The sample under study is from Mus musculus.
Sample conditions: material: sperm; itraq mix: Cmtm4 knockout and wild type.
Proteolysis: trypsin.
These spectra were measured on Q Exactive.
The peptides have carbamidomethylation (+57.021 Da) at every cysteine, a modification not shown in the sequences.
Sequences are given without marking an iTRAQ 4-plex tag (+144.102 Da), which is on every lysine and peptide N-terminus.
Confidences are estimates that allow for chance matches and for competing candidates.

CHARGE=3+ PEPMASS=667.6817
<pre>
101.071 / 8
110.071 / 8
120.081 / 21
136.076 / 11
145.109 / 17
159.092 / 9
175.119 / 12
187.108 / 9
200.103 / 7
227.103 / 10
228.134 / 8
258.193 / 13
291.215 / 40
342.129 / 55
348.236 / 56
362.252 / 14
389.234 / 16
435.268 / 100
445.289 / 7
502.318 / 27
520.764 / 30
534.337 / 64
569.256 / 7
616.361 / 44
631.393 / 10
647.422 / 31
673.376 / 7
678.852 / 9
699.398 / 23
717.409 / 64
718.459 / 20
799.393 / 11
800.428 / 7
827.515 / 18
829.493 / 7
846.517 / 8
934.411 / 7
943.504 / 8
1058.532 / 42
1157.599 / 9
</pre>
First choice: LGN[Deamidated]TISSLFGGGTSSDAK 0.35 or none of these 0.65
Measured neutral mass: 2000.023 Da
Fragment assignments: 120.081 = imm. F, 145.109 = tag ion, 258.193 = b1, 291.215 = y1, 362.252 = y2, 800.428 = b7-18